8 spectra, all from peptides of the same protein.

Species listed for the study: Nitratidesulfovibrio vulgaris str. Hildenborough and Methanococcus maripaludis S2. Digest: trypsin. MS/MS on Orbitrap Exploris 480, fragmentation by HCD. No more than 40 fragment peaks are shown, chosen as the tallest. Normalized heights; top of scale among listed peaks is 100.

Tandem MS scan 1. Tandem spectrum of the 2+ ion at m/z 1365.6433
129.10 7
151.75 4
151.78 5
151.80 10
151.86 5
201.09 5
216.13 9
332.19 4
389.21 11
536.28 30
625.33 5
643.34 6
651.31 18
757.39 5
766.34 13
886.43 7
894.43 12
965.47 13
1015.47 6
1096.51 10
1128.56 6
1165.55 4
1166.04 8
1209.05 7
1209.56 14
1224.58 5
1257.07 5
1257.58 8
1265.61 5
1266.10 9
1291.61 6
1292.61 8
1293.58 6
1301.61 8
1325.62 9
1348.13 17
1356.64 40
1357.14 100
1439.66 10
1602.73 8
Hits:
1. EALSKNNEELYNTQMAKDDFGNAK	0.99
Fragment matches:
129.10: y1-H2O
201.09: b2
216.13: internal SK
332.19: y3
389.21: y4
536.28: y5
625.33: b6-H2O
643.34: b6
651.31: y6
757.39: b7
766.34: y7
886.43: b8
894.43: y8
965.47: y9
1015.47: b9
1096.51: y10
1128.56: b10
1165.55: y20^2
1166.04: y20^2 M+1
1209.05: y21^2
1209.56: y21^2 M+1
1224.58: y11
1257.07: b22^2
1257.58: b22^2 M+1
1265.61: y22^2
1266.10: y22^2 M+1
1291.61: b11
1292.61: b23^2
1325.62: y12
1356.64: prec-H2O^2
1357.14: prec-NH3^2
1439.66: y13
1602.73: y14

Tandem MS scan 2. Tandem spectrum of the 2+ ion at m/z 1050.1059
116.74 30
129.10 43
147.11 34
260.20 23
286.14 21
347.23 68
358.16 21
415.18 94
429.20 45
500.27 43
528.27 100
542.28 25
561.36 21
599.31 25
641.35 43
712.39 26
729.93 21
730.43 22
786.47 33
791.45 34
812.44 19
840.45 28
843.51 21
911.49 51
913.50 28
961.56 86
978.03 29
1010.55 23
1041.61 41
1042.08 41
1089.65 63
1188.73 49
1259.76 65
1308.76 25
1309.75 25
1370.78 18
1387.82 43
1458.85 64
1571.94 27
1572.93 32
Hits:
1. VADEIIAQAVKGITETISLK	0.99
Fragment matches:
129.10: y1-H2O
147.11: y1
260.20: y2
286.14: b3
347.23: y3
358.16: internal DEI
415.18: b4
429.20: internal ADEI
500.27: a5
528.27: b5
561.36: y5
641.35: b6
712.39: b7
729.93: y14^2
730.43: y14^2 M+1
786.47: y15^2
791.45: y7
840.45: b8
911.49: b9
961.56: y9
1010.55: b10
1089.65: y10
1188.73: y11
1259.76: y12
1308.76: b13
1370.78: y13-NH3
1387.82: y13
1458.85: y14
1571.94: y15

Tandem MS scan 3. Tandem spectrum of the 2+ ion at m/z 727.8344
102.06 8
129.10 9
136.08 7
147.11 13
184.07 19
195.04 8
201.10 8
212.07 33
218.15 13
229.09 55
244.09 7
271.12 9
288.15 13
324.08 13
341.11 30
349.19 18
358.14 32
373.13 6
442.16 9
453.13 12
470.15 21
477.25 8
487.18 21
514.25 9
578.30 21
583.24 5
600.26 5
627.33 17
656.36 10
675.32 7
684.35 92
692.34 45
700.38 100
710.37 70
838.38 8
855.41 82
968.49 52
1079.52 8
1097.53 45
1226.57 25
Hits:
1. NNEELYNTQMAK	0.99
Fragment matches:
102.06: imm(E)
129.10: y1-H2O
136.08: imm(Y)
147.11: y1
201.10: a2
212.07: b2-NH3
218.15: y2
229.09: b2
244.09: internal NE
341.11: b3-NH3
349.19: y3
358.14: b3
373.13: internal NEE
470.15: b4-NH3
477.25: y4
487.18: b4
578.30: y5
583.24: b5-NH3
600.26: b5
675.32: y6-NH3
692.34: y6
838.38: y7-NH3
855.41: y7
968.49: y8
1079.52: y9-H2O
1097.53: y9
1226.57: y10

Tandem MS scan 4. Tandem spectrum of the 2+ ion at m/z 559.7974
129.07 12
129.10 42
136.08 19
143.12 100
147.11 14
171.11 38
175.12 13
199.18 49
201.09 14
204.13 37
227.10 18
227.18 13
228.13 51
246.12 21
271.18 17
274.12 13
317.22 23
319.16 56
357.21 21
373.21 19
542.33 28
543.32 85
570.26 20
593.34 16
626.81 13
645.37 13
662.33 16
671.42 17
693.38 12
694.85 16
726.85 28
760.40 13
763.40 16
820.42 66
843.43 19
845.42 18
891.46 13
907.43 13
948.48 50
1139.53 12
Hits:
1. GLGAGGYPEIGK	0.99
Fragment matches:
129.07: internal GA
129.10: y1-H2O
136.08: imm(Y)
143.12: a2
147.11: y1
171.11: b2
204.13: y2
227.10: internal PE
228.13: b3
317.22: y3
543.32: y5
763.40: y7
820.42: y8
891.46: y9
948.48: y10

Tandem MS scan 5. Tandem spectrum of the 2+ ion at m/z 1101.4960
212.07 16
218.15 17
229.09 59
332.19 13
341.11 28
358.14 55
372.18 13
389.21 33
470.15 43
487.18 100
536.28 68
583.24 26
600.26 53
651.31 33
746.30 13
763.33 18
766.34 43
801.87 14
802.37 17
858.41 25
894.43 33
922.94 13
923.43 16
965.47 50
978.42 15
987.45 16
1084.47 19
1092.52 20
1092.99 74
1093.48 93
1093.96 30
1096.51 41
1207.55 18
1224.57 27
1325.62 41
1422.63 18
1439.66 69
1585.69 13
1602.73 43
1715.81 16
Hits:
1. NNEELYNTQMAKDDFGNAK	0.99
Fragment matches:
212.07: b2-NH3
218.15: y2
229.09: b2
332.19: y3
341.11: b3-NH3
358.14: b3
372.18: internal EEL
389.21: y4
470.15: b4-NH3
487.18: b4
536.28: y5
583.24: b5-NH3
600.26: b5
651.31: y6
746.30: b6-NH3
763.33: b6
766.34: y7
801.87: y14^2
802.37: y14^2 M+1
858.41: y15^2
894.43: y8
922.94: y16^2
923.43: y16^2 M+1
965.47: y9
978.42: b8
987.45: y17^2
1096.51: y10
1207.55: y11-NH3
1224.57: y11
1325.62: y12
1422.63: y13-NH3
1439.66: y13
1585.69: y14-NH3
1602.73: y14
1715.81: y15

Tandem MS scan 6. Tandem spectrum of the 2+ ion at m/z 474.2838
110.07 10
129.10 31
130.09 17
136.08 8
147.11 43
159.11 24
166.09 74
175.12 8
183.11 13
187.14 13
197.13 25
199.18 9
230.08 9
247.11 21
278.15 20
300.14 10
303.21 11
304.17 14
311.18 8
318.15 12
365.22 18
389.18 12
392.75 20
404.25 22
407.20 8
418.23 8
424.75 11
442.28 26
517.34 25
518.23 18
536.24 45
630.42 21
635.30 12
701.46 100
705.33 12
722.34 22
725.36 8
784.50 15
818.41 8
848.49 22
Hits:
1. VM(+15.99)AIITGVK	0.99
Fragment matches:
129.10: y1-H2O
130.09: y1-NH3
147.11: y1
183.11: b2-CH4SO
247.11: b2
303.21: y3
318.15: b3
392.75: y8-CH4SO^2
404.25: y4
424.75: y8^2
442.28: prec-CH4SO^2
517.34: y5
630.42: y6
701.46: y7
784.50: y8-CH4SO
848.49: y8

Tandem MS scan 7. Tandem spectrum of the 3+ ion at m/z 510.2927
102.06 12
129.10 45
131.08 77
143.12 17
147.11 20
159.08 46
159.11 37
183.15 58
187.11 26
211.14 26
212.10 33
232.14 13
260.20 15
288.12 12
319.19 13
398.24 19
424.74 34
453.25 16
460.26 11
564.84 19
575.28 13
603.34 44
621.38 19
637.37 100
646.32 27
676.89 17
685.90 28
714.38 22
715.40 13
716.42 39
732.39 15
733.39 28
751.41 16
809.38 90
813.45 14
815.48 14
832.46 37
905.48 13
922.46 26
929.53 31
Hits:
1. SAELAKNVLEDVIK	0.99
Fragment matches:
102.06: imm(E)
129.10: y1-H2O
131.08: a2
147.11: y1
159.08: b2
260.20: y2
288.12: b3
564.84: y10^2
603.34: y5
621.38: y11^2
676.89: y12-H2O^2
685.90: y12^2
714.38: b7
716.42: y6
813.45: b8
815.48: y7
929.53: y8

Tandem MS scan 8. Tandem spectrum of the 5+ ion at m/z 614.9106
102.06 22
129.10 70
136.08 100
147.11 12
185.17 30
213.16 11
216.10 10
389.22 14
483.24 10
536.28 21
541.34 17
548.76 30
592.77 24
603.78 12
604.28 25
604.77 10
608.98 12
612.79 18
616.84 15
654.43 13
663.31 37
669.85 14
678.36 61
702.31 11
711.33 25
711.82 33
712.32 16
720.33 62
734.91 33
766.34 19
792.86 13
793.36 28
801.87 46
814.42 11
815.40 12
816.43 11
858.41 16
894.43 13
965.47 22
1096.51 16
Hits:
1. LVKEALSKNNEELYNTQMAKDDFGNAK	0.99
Fragment matches:
102.06: imm(E)
129.10: y1-H2O
136.08: imm(Y)
147.11: y1
185.17: a2
213.16: b2
216.10: internal NT
389.22: y4
483.24: y9^2
536.28: y5
541.34: b5
548.76: y10^2
603.78: y11-H2O^2
604.28: y11-NH3^2
612.79: y11^2
654.43: b6
663.31: y12^2
669.85: b12-NH3^2
678.36: b12^2
711.33: y13-H2O^2
711.82: y13-NH3^2
720.33: y13^2
734.91: b13^2
766.34: y7
792.86: y14-H2O^2
793.36: y14-NH3^2
801.87: y14^2
816.43: b14^2
858.41: y15^2
894.43: y8
965.47: y9
1096.51: y10

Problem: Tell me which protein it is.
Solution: Cell division protein FtsZ (ftsz2, Q6LX52, Methanococcus maripaludis).

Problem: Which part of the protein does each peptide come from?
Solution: LVKEALSKNNEELYNTQMAKDDFGNAK (3-29), EALSKNNEELYNTQMAKDDFGNAK (6-29), NNEELYNTQMAK (11-22), NNEELYNTQMAKDDFGNAK (11-29), GLGAGGYPEIGK (84-95), SAELAKNVLEDVIK (97-110), VADEIIAQAVKGITETISLK (199-218), VMAIITGVK (325-333).

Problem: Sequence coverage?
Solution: Coverage 22% (82/365 residues).